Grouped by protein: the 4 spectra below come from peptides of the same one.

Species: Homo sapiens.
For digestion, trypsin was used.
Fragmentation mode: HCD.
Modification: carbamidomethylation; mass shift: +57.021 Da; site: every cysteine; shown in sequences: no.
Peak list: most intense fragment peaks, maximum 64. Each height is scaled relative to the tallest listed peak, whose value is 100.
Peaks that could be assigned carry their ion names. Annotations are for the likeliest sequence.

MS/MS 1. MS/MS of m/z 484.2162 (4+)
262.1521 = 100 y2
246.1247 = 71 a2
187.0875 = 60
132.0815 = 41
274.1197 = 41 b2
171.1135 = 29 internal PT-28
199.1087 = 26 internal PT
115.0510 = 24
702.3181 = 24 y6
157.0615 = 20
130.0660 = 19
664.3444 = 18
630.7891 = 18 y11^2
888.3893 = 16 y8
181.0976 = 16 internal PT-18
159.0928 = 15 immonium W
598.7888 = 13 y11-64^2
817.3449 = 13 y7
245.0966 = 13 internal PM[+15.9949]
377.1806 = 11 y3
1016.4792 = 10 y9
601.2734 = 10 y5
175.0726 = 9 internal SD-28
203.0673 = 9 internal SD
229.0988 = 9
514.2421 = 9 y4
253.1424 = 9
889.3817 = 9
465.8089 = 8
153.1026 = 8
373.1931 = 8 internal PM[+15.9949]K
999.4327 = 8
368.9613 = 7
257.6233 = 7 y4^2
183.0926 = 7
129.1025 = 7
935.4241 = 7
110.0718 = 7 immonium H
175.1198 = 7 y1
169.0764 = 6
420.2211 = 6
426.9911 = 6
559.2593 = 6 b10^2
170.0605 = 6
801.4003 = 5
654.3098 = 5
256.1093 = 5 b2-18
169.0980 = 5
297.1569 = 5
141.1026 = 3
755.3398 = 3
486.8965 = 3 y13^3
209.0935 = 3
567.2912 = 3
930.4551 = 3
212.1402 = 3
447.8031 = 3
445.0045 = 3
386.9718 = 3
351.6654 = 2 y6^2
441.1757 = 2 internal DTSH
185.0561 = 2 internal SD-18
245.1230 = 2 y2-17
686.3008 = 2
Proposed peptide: SWSDPTPM[+15.9949]KADTSHDSR
Estimated confidence: confident, 99%

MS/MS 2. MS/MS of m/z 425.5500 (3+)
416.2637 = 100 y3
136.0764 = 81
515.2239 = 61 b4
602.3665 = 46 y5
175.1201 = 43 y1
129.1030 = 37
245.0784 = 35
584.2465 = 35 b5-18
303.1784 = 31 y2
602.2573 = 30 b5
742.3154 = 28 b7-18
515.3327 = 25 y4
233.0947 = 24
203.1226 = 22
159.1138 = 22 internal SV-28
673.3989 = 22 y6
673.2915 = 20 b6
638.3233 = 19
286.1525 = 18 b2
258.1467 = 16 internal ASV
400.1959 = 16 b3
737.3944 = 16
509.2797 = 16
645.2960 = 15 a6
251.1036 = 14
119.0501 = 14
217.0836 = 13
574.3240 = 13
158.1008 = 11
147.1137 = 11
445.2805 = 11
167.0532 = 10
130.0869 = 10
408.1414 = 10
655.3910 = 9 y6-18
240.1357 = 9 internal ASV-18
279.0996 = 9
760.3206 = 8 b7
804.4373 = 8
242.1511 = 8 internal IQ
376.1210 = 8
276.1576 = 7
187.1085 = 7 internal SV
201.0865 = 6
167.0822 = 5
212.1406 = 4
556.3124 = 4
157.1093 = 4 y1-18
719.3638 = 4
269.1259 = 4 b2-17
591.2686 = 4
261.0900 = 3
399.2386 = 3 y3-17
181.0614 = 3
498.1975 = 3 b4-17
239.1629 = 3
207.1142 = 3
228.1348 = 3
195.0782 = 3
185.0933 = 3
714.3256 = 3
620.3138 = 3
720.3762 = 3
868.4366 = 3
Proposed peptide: RENDSASVIQR
Estimated confidence: fairly confident, 90%

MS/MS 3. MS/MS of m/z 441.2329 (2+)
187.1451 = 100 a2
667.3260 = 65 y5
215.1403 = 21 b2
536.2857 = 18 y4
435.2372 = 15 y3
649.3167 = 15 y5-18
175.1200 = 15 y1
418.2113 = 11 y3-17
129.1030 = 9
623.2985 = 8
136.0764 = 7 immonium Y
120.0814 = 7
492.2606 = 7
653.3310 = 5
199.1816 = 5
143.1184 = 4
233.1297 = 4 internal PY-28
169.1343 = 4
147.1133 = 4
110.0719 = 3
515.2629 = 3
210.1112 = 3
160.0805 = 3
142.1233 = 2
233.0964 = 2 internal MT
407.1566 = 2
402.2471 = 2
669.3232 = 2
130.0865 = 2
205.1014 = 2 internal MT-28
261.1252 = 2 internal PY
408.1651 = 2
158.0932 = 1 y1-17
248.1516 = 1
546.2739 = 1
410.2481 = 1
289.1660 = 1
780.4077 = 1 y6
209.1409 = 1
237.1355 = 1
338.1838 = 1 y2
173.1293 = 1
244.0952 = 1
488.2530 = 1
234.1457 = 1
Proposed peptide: TLMTPYR
Estimated confidence: confident, 99%

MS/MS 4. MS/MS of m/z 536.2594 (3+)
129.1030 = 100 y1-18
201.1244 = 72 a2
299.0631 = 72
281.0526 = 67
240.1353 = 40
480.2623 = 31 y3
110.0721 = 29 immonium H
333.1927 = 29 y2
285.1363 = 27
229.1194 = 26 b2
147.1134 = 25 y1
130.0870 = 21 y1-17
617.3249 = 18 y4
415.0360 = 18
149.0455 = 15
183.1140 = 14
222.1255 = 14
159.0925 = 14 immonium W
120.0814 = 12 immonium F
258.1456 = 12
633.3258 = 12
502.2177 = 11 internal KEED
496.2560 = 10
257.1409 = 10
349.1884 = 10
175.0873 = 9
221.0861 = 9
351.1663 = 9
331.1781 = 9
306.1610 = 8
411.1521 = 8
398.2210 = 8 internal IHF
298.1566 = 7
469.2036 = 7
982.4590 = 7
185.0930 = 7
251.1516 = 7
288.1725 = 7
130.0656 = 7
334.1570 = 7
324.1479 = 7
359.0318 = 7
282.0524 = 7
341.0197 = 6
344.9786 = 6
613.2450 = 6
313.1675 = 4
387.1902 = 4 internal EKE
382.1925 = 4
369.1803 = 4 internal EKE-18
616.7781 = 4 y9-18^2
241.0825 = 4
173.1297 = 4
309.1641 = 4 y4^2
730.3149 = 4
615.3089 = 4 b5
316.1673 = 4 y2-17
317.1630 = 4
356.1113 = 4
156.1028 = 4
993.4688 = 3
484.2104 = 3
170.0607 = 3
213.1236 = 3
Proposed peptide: VEKEEDM[+15.9949]IHFWK
Estimated confidence: confident, 99%

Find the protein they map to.
NMDA receptor synaptonuclear signaling and neuronal migration factor (NSMF, Q6X4W1).

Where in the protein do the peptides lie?
RENDSASVIQR (250-260), SWSDPTPMKADTSHDSR (290-306), VEKEEDMIHFWK (431-442), TLMTPYR (480-486).

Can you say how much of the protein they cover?
Coverage 9% (47/530 residues).